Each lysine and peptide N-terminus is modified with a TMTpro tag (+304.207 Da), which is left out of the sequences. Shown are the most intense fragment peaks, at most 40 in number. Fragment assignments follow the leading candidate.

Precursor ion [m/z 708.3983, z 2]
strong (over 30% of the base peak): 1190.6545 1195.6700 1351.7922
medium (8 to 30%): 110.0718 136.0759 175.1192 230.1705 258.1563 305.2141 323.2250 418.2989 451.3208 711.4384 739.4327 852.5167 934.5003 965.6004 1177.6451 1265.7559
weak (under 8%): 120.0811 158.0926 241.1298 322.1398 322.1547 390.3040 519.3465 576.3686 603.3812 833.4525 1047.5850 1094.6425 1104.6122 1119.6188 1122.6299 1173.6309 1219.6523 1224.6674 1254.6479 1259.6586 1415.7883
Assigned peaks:
  175.12 y1
  322.15 y2
  418.30 b1
  519.35 b2
  576.37 b3
  739.43 b4
  852.52 b5
  965.60 b6
  1094.64 b7
  158.09 y1-NH3
  258.16 y2-CH4SO
  833.45 y7-CH4SO
  934.50 y8-CH4SO
  390.30 a1
  711.44 a4
  1415.79 parent
  322.14 int. TGY
  136.08 imm. Y
  305.21 cleaved tag
Top hit: ITGYLLEM[Oxidation]R 99%
Matched intensity: 36% | Bond coverage: 8 of 8 | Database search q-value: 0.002 | Protein: Titin (TTN, Q8WZ42) | Protein positions: 29504-29512 | Organism: Homo sapiens | Stretches of unproven order: none

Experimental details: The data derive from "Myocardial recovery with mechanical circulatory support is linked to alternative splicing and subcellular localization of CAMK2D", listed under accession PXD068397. Sample source (organism): Homo sapiens. Cleavage enzyme: trypsin. Instrument: Q Exactive HF-X. Charge deconvolution was applied to those fragments whose charge was readable.